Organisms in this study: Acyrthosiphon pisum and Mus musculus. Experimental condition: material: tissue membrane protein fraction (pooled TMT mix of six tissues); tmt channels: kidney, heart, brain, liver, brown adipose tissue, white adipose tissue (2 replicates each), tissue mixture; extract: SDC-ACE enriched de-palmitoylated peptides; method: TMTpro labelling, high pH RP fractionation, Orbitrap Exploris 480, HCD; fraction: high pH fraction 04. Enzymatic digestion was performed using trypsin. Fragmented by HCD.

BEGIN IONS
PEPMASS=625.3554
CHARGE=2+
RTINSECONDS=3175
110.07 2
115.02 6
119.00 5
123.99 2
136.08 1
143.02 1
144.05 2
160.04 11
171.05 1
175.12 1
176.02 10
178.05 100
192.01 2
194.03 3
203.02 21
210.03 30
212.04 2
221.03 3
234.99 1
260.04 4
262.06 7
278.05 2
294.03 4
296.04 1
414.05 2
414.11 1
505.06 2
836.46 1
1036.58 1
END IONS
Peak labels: y1 +R 175.12; y7 836.46; y9 +SI 1036.58; imm. Y 136.08
Sequence: GRSINLALSYR
ID confidence: moderate, 80%